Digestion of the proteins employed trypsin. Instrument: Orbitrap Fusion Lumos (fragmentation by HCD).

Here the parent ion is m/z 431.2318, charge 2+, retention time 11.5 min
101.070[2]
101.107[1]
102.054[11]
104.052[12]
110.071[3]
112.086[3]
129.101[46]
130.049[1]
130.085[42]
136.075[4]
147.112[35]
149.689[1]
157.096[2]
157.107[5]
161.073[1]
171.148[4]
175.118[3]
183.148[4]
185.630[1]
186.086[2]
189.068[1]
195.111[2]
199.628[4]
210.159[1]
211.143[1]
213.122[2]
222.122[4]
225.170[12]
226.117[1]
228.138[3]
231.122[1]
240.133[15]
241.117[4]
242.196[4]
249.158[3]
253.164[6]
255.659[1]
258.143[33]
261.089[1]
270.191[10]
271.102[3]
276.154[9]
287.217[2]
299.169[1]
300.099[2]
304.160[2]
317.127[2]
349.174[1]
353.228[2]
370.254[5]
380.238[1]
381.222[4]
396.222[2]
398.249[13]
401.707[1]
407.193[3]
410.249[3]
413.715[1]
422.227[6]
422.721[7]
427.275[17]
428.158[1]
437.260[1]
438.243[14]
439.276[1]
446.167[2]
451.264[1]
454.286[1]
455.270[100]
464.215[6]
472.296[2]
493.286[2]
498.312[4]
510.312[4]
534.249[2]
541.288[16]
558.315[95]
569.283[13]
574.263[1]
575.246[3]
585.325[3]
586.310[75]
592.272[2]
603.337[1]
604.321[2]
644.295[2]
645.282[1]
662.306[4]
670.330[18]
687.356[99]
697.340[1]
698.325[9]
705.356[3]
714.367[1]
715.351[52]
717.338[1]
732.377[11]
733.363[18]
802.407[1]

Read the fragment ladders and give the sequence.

The precursor, m/z 431.2318 with charge state 2+, has neutral mass 860.449 Da.

y series, reading in from the C-terminus, initial value water plus a proton (19.018):
y1 147.112: +128.094 = K
y2 276.154: +129.042 = E
y3 407.193: +131.039 = M
y4 464.215: +57.022 = G
y5 592.272: +128.057 = Q
y6 705.356: +113.084 = L/I
Whole peptide (MH+) minus the last y ion: 156.10 = R

b series | from N-terminus | start H+ (1.007):
b2 270.191: +269.184 = a gap (could be L/I + R, in either order)
b3 398.249: +128.058 = Q
b4 455.270: +57.021 = G
b5 586.310: +131.040 = M
b6 715.351: +129.041 = E
Subtracting water and the last b ion from MH+: 128.09 = K

Answer: the peptide is RIQGMEK, with calculated mass 860.454 Da. The steps do not tell L from I, so the letters chosen there are not shown by the ladders.

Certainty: 99%
Peaks accounted for: 147.11 y1, 276.15 y2, 407.19 y3, 464.22 y4, 592.27 y5, 705.36 y6, 270.19 b2, 398.25 b3, 455.27 b4, 228.14 b4++, 586.31 b5, 715.35 b6, 129.10 y1-H2O, 130.09 y1-NH3, 258.14 y2-H2O, 574.26 y5-H2O, 575.25 y5-NH3, 253.16 b2-NH3, 380.24 b3-H2O, 381.22 b3-NH3, 437.26 b4-H2O, 438.24 b4-NH3, 569.28 b5-NH3, 697.34 b6-H2O, 698.33 b6-NH3, 349.17 b6-H2O++, 242.20 a2, 370.25 a3, 427.28 a4, 558.32 a5, 687.36 a6, 422.23 parent-H2O++, 422.72 parent-NH3++, 161.07 int. GM-CO, 186.09 int. QG, 189.07 int. GM, 261.09 int. ME, 299.17 int. IQG, 317.13 int. QGM, 446.17 int. QGME, 101.07 imm. Q, 101.11 imm. K, 102.05 imm. E, 104.05 imm. M, 112.09 imm. R-NH3